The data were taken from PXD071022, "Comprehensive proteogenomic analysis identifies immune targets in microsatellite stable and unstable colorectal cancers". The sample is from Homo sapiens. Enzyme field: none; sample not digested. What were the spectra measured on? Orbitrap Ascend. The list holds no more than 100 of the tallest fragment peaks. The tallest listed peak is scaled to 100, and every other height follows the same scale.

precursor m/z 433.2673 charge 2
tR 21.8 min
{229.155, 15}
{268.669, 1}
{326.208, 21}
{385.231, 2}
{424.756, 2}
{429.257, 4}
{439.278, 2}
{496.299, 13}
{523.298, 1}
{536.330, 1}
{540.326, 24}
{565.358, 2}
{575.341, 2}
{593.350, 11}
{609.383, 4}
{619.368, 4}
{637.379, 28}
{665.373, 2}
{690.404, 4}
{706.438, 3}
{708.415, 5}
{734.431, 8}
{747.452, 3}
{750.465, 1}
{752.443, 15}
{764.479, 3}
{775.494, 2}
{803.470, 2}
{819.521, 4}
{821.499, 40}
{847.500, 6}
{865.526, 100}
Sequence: TPRGKPPL (99%)
PTMs: none
Precursor mass error: +2.2 ppm
Matched intensity: 65%
Cleavages seen: 4 of 7
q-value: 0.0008
Protein: Heme oxygenase 1 (HMOX1, P09601)
Residues: 252-259
Neutral mass: 864.520 Da
Ions assigned: 229.155: y2+, 326.208: y3+, 764.479: y7+, 540.326: b5+, 637.379: b6+, 734.431: b7+, 747.452: y7-NH3+, 523.298: b5-NH3+, 619.368: b6-H2O+, 609.383: a6+, 706.438: a7+, 424.756: precursor-NH3++, 865.526: precursor+, 439.278: internal PRGK, 536.330: internal PRGKP